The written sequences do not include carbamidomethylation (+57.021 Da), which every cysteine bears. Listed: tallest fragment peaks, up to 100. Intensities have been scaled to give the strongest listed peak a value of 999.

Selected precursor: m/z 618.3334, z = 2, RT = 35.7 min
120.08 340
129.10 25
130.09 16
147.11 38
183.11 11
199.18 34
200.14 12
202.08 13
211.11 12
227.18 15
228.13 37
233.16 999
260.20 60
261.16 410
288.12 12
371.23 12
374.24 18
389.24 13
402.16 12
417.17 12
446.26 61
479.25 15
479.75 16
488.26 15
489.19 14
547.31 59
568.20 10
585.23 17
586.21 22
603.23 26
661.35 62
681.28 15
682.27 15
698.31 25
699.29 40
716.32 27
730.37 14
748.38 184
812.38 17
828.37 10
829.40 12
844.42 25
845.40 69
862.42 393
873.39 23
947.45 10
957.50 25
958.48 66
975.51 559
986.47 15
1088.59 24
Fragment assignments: y1 +K (147.11); y2 +I (260.20); y3 +E (389.24); y4 +G (446.26); y5 +T (547.31); y6 +N (661.35); y7 +S (748.38); y8 +N (862.42); y9 +I (975.51); y9^2 (488.26); y10 +I (1088.59); b2 +FI (261.16); b3 +I (374.24); y1-H2O (129.10); y1-NH3 (130.09); y3-H2O (371.23); y7-H2O (730.37); y8-H2O (844.42); y8-NH3 (845.40); y9-H2O (957.50); y9-NH3 (958.48); y9-H2O^2 (479.25); y9-NH3^2 (479.75); a2 (233.16); int II-CO (199.18); int IN-CO (200.14); int NS (202.08); int II (227.18); int IN (228.13); int TGE (288.12); int NTGE (402.16); int NSNT (417.17); imm F (120.08)
Best candidate: FIINSNTGEIK, 0.99
Modified residues: none
Formula: C55H90N14O18
Calculated monoisotopic mass: 1234.6558 Da

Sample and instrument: Fragmentation: HCD. Sample: chemically synthesised peptides.